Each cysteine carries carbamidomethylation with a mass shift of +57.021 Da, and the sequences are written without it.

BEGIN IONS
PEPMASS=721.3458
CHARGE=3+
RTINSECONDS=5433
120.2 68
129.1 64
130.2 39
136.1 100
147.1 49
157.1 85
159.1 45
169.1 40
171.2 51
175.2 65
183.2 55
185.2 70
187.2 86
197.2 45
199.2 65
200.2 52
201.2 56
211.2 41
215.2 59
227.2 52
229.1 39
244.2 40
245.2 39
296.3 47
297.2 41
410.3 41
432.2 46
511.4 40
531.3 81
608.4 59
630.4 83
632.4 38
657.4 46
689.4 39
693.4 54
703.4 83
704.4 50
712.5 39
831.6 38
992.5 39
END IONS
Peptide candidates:
1. DVVNEM(ox)GEELDADVVVIGSR, 90%
Chemical formula: C89H148N24O36S | Monoisotopic mass: 2161.0209 Da | Precursor error: -2.5 ppm | Observed mass: 2161.016 Da | Order taken from the database: D1-V2, V3-V14, I17-S19
Matched peaks:
m/z 187.2: a2
m/z 157.1: y1-H2O
m/z 630.4: y6
m/z 531.3: y5
m/z 175.2: y1
m/z 215.2: b2
m/z 432.2: y4
m/z 197.2: b2-H2O

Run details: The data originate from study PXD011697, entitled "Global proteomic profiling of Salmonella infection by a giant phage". Sample origin: Salmonella phage SPN3US. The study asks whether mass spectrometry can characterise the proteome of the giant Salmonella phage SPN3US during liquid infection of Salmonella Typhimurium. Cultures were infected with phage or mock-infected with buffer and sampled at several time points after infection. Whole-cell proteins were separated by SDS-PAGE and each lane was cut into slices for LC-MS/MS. Conditions of this sample: material: cells; medium: M9CA medium with glucose. Enzymatic digestion was performed using trypsin. For these measurements the instrument was Orbitrap Fusion Lumos. Fragment m/z values are accurate only to about 0.5.